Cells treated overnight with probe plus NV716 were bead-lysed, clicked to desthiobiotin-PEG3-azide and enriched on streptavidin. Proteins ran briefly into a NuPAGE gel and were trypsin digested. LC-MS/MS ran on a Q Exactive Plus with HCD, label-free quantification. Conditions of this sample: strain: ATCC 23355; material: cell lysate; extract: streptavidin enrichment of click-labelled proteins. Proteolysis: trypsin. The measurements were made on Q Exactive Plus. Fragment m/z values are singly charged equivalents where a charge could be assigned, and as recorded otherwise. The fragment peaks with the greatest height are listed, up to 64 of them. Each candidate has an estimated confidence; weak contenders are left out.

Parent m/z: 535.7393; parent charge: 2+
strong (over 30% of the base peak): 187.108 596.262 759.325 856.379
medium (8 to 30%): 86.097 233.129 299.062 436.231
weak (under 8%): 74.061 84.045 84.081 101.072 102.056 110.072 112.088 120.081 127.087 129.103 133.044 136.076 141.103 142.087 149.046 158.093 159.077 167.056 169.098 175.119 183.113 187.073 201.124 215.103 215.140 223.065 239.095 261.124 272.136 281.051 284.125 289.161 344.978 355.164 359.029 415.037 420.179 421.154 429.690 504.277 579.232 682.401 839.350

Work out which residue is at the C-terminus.
R (arginine).

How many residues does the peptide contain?
The peptide is 8 residues long.

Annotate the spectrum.
y_1 (175.119), y_2 (289.161), y_3 (436.231), y_4 (596.262), y_5 (759.325), y_6 (856.379), b_2 (215.103), y_1-17 (158.093), y_2-17 (272.136), y_4-17 (579.232), y_6-17 (839.350), y_6-17^2 (420.179), a_2 (187.108), int(PY-28) (233.129), int(PY) (261.124), int(PYC[Carbamidomethyl]) (421.154), imm(R-17) (112.088), imm(F) (120.081), imm(C(cam)) (133.044), imm(Y) (136.076)

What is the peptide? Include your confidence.
DVPYC[Carbamidomethyl]FNR
Est. probability: 0.99
Alternative assignments: none

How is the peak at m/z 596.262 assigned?
The ion y_4 accounts for m/z 596.262: the last 4 residues (CFNR), charge 1+.

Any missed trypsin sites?
None were missed.